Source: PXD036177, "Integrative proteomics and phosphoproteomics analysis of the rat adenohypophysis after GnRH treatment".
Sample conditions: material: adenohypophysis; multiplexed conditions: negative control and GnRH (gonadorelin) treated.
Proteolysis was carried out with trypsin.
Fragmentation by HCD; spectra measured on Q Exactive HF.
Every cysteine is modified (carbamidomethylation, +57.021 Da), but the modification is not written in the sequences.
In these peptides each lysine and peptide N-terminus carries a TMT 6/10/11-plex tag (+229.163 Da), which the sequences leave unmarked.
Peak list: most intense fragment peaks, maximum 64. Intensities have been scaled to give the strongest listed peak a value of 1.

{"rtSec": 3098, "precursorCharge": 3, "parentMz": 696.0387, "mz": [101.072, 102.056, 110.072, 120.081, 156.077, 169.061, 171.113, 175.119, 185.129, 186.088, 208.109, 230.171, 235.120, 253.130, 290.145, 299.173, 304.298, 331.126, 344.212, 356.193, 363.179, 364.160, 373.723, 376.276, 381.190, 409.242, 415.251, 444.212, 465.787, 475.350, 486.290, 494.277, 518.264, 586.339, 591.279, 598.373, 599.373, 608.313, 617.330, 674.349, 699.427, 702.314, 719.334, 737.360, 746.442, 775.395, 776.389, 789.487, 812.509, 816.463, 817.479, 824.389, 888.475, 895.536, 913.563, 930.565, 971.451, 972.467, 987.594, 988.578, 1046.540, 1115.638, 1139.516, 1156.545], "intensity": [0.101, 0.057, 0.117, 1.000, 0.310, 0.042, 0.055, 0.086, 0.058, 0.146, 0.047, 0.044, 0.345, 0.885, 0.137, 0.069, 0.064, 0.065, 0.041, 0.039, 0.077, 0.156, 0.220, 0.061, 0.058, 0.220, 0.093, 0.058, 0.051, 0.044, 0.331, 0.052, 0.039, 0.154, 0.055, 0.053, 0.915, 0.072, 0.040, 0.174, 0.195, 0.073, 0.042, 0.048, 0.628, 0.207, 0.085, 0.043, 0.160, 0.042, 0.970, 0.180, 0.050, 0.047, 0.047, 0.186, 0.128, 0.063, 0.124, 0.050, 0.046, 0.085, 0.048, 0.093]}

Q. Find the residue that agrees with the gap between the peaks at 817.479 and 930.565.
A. A difference of 113.086 is observed; it matches leucine or isoleucine (L/I), residue mass 113.084.

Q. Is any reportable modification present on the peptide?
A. No, nothing to report.

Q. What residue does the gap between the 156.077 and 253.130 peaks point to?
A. Measured gap 97.053 versus residue mass 97.053: a match to proline (P).

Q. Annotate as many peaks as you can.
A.
  101.07 imm(Q)
  102.06 imm(E)
  110.07 imm(H)
  120.08 imm(F)
  156.08 y1
  171.11 int LG
  185.13 int AL
  186.09 int GQ
  230.17 tag ion
  235.12 y2-H2O
  253.13 y2
  299.17 int LGQ
  331.13 int SEN
  344.21 b1
  356.19 int NLQ
  363.18 y3-H2O
  364.16 y3-NH3
  381.19 y3
  415.25 b2
  444.21 int SENL
  486.29 b3
  494.28 y4
  591.28 y5-NH3
  599.37 b4
  608.31 y5
  737.36 y6
  746.44 b5
  789.49 a6
  817.48 b6
  824.39 y7
  930.57 b7
  971.45 y8
  987.59 b8
  1115.64 b9
  1139.52 y10-NH3
  1156.55 y10

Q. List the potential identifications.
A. NAALFALGQFSENLQPH
Assignment confidence: secure

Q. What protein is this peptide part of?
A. Importin 4 (Predicted), isoform CRA_b (Ipo4, A6KH24), residues 412 to 428; number of other genes with the same peptide: 1.

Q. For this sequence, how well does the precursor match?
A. Using the theoretical m/z of 696.0355, one obtains an error of +4.6 ppm.